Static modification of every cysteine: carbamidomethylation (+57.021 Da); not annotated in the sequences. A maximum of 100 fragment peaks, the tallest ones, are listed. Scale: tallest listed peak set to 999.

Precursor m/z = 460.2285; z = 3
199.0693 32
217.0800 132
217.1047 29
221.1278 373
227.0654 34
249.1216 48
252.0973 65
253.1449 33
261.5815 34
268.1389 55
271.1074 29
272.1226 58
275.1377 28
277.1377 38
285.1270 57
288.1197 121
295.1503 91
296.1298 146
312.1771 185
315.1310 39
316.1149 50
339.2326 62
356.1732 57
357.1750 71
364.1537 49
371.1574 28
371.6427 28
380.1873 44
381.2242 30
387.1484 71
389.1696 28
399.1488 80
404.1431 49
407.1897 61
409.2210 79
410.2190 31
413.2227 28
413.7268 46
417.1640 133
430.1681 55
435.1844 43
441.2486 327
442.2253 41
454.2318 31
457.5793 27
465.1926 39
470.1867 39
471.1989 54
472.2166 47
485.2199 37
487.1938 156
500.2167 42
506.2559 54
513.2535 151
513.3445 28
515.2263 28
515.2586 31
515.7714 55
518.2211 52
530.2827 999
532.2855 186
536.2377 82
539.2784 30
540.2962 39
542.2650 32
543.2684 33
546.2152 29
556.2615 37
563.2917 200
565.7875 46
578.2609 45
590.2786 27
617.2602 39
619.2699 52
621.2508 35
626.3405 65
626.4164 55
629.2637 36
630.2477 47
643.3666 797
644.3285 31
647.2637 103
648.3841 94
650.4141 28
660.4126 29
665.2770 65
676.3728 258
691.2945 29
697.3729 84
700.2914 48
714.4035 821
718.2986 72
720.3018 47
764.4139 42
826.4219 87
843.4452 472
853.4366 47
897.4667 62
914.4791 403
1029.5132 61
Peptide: TFTDAEALAFHR (0.99)
Formula: C62H91N17O19
Monoisotopic mass: 1377.6677 Da
Precursor mass error: -2.9 ppm
Backbone bonds with an ion: 8 of 11
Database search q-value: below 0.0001
Source protein: NADP-dependent malic enzyme (CCNA_03663, A0A0H3CFK2)
Species: Caulobacter vibrioides
Neutral mass: 1377.664 Da
Order not fixed by the main ion series: T1-F2, A9-F10, H11-R12
Interpreted peaks: 312.1771 y2; 530.2827 y4; 643.3666 y5; 714.4035 y6; 843.4452 y7; 914.4791 y8; 1029.5132 y9; 515.2586 y9^2; 565.7875 y10^2; 249.1216 b2; 465.1926 b4; 536.2377 b5; 665.2770 b6; 295.1503 y2-17; 513.2535 y4-17; 626.3405 y5-17; 697.3729 y6-17; 826.4219 y7-17; 413.2227 y7-18^2; 506.2559 y9-18^2; 518.2211 b5-18; 647.2637 b6-18; 718.2986 b7-18; 221.1278 a2; 199.0693 int TD-18; 217.0800 int TD; 272.1226 int AEA; 288.1197 int TDA; 316.1149 int DAE; 356.1732 int AFH; 387.1484 int DAEA; 417.1640 int TDAE; 435.1844 int FTDA

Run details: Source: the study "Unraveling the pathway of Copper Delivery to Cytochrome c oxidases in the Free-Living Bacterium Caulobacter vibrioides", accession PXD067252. Organism of origin: Caulobacter vibrioides NA1000. The study examines how Caulobacter vibrioides delivers copper to its aa3-type and cbb3-type cytochrome c oxidases, including the roles of the FixI ATPase, the PccA chaperone, CtaG and the outer membrane receptor TccA. Label-free proteomics compared whole-cell proteomes of wild type and Cu-trafficking or oxidase mutants, and of cells grown aerobically or microaerobically in PYE medium. Experimental condition: strain: NA1000; material: whole cells. Cleaved with trypsin. The spectra were recorded on timsTOF Pro.